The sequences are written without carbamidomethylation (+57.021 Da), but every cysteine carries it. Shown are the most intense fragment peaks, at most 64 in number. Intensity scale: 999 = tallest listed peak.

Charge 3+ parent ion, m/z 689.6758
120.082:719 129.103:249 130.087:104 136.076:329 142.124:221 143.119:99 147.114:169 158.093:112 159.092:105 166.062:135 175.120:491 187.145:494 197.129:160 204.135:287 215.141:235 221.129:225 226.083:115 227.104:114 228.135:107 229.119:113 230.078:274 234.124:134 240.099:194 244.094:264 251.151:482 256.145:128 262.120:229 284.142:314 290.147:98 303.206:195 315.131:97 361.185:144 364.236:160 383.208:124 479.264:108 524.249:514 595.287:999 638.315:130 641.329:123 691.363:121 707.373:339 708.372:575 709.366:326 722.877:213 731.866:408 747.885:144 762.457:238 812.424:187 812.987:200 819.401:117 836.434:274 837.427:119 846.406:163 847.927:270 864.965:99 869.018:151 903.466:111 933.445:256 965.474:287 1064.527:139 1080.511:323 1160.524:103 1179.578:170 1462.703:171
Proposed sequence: ITFNEPWVFSHAGYDVGK
Estimated confidence: 0.99
Modified residues: none; Molecular formula: C98H135N23O27; Calculated monoisotopic mass: 2065.9898 Da; Error: +7.6 ppm; Share of listed intensity explained: 32%; Bonds covered: 10 of 17; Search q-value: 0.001; Termini: one end was not made by the enzyme; Order not fixed by the main ion series: I1-T2, F3-E5, P6-W7, H11-A12, G13-D15
Fragment ions: 120.082 Imm-F, 187.145 a2, 731.866 y13++, 136.076 Imm-Y, 1080.511 y10, 204.135 y2, 933.445 y9, 129.103 y1-H2O, 215.141 b2, 303.206 y3, 1462.703 y13, 1179.578 y11, 147.114 y1, 846.406 y8, 197.129 b2-H2O, 638.315 y6, 383.208 int PWV, 159.092 Imm-W, 130.087 y1-NH3

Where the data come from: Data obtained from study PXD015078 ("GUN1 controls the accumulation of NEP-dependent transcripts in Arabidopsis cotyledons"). The analysed material came from Arabidopsis thaliana. The sample: strain: Col-0; genotype: wild type; material: seedlings (cotyledons); treatment: lincomycin; time: 6 days after sowing; extract: soluble protein fraction. For digestion, trypsin was used. Data were collected on Q Exactive.